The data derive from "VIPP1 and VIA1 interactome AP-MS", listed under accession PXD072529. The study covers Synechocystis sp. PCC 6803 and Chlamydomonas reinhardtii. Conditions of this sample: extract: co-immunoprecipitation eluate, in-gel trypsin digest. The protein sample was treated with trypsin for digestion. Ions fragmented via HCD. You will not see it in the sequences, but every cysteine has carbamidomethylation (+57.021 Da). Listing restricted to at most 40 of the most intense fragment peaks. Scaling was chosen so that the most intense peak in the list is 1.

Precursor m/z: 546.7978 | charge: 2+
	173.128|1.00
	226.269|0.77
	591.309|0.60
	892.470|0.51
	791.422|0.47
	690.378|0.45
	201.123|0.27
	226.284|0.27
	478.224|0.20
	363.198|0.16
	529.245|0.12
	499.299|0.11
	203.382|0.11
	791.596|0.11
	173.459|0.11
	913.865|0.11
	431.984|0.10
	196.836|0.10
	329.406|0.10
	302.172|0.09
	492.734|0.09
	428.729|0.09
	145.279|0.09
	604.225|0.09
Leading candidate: SLTTVLDSTR (secure)
PTMs: none | Formula: C45H81N13O18 | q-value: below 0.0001
Marked peaks: 173.128 -> a2 | 201.123 -> b2 | 302.172 -> b3 | 363.198 -> y3 | 478.224 -> y4 | 591.309 -> y5 | 690.378 -> y6 | 791.422 -> y7 | 892.470 -> y8